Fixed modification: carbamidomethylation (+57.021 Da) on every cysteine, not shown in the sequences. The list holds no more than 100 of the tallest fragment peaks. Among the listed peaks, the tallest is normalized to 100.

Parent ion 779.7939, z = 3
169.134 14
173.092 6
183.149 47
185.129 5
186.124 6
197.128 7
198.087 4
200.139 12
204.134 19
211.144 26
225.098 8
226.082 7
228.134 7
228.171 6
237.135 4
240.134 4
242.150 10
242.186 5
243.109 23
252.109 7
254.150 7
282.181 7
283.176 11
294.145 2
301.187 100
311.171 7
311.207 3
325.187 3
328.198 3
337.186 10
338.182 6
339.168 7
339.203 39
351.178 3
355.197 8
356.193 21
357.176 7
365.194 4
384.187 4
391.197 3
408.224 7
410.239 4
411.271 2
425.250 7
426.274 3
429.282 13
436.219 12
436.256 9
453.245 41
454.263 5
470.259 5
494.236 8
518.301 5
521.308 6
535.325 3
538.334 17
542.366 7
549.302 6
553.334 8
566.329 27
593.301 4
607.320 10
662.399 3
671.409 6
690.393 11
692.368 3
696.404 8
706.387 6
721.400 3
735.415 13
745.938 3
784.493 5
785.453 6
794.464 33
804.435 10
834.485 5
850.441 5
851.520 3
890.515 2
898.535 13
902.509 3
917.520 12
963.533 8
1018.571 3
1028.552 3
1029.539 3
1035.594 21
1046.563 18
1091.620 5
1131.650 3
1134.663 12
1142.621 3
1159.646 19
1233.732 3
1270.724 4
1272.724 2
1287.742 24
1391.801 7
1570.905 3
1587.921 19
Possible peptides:
* ALPLQNIPVGTVVHNIELKPGK (0.99)
Mods: none | Formula: C107H181N29O29 | Theoretical neutral mass: 2336.3580 Da | Precursor mass error: +0.8 ppm | Bonds covered: 15 of 21 | Organism: Staphylococcus aureus | Peptide ends: one end was not made by the enzyme
Explained peaks: 301.187 -> y3; 453.245 -> int(PLQN); 339.203 -> int(PLQ); 794.464 -> y15(2+); 566.329 -> int(PLQNI); 1035.594 -> y9; 356.193 -> int(LQN); 204.134 -> y2; 1587.921 -> y15; 898.535 -> y8; 429.282 -> y4; 1134.663 -> y10; 283.176 -> y3-18; 553.334 -> int(PVGTVV); 494.236 -> int(HNIE); 696.404 -> y13(2+); 355.197 -> int(PVGT); 542.366 -> y5; 1391.801 -> y13; 282.181 -> b3; 339.168 -> int(NIE-18); 254.150 -> int(PVG); 357.176 -> int(NIE); 785.453 -> y15-18(2+); 671.409 -> y6; 186.124 -> y2-18; 784.493 -> y7; 518.301 -> y9(2+); 454.263 -> int(PVGTV); 185.129 -> b2; 470.259 -> int(NIEL); 365.194 -> int(HNI); 1233.732 -> y11; 745.938 -> y14(2+); 351.178 -> int(VHN); 325.187 -> int(NIP); 1018.571 -> y9-17; 1570.905 -> y15-17; 411.271 -> y4-18

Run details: The sample derives from Staphylococcus aureus. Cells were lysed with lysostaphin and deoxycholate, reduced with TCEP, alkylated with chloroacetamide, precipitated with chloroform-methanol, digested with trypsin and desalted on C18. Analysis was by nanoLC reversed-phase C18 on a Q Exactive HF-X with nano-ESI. Digested with trypsin.